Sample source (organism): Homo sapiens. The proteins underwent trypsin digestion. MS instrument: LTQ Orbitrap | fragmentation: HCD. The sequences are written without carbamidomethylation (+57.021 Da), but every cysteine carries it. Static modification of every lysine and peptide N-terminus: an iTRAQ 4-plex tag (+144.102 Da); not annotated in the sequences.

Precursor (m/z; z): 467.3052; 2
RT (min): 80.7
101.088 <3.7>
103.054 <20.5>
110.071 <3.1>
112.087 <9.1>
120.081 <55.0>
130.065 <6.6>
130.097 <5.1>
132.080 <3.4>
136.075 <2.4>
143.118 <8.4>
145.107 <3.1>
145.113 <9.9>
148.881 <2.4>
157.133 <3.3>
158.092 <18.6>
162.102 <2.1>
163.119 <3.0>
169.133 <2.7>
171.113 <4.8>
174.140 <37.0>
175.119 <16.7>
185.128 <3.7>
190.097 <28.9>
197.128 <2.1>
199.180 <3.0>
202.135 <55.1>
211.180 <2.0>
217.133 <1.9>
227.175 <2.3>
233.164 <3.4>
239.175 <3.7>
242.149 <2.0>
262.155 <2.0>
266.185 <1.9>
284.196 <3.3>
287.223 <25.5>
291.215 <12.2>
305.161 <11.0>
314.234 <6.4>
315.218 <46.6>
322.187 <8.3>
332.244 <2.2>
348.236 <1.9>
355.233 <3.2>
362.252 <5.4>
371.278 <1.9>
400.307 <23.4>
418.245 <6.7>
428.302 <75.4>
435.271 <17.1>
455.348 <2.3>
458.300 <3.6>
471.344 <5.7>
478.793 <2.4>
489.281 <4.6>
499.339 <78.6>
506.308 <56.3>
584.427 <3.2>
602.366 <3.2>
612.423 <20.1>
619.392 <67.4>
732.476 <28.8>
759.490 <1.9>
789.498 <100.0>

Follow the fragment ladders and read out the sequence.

The precursor appears at m/z 467.3052 with charge 2+; its neutral mass is 932.596 Da.

Reading the y ions from the C-terminus, with water plus a proton (19.018) as the start:
y1 175.119: +156.101 = R
y2 322.187: +147.068 = F
y3 435.271: +113.084 = L/I
y4 506.308: +71.037 = A
y5 619.392: +113.084 = L/I
y6 732.476: +113.084 = L/I
From the last y ion to the whole peptide (MH+): 201.13 = G with the terminal +144.10

Starting from a proton (1.007), the b series reads from the N-terminus:
b1 202.135: +201.128 = G with the terminal +144.10
b2 315.218: +113.083 = L/I
b3 428.302: +113.084 = L/I
b4 499.339: +71.037 = A
b5 612.423: +113.084 = L/I
b6 759.490: +147.067 = F
Last b ion to MH+ minus water: 156.10 = R

Assigned peptide GILAIFR, theoretical mass 932.593 Da. These steps cannot tell L from I.

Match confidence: secure
Labelled peaks:
ion	m/z
b4	499.339
b3	428.302
y5	619.392
y4	506.308
b1	202.135
F immonium	120.081
b2	315.218
y6	732.476
a2	287.223
a3	400.307
b5	612.423
y1-NH3	158.092
y3	435.271
y1	175.119
y2-NH3	305.161
R-NH3 immonium	112.087
y2	322.187
y3-NH3	418.245
a4	471.344
y4-NH3	489.281
internal LA	185.128
parent-H2O++	458.300
internal LA-CO	157.133
a5	584.427
y5-NH3	602.366
internal IL-CO	199.180
internal IL	227.175
b6	759.490